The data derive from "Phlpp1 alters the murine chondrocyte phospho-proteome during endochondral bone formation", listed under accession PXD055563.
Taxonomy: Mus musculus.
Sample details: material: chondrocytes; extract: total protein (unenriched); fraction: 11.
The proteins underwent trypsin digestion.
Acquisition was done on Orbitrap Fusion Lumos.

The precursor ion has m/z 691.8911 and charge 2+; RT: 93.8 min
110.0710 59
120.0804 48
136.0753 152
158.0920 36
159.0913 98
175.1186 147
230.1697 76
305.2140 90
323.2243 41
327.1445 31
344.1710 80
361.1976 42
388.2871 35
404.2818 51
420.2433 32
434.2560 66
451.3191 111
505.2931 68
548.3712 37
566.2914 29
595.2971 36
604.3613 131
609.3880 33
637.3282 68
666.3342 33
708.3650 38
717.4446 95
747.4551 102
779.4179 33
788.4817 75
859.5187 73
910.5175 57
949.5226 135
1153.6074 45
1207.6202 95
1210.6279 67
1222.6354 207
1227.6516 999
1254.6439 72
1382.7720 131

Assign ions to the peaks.
imm(Y) (136.0753), y1-NH3 (158.0920), imm(W) (159.0913), y1 (175.1186), cleaved tag (305.2140), y2-NH3 (344.1710), y2 (361.1976), b1 (434.2560), b2 (505.2931), y4 (595.2971), b3 (604.3613), y5 (666.3342), b4 (717.4446), y6 (779.4179), b5 (788.4817), b6 (859.5187), y8 (949.5226), precursor (1382.7720)

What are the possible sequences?
[TMTpro]-EAVLAAYWR, confident, 99%

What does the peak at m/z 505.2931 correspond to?
The ion b2 accounts for m/z 505.2931: the first 2 residues (EA), charge 1+.

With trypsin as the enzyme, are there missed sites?
No missed cleavages.

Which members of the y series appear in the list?
y1, y2, y4, y5, y6 and y8.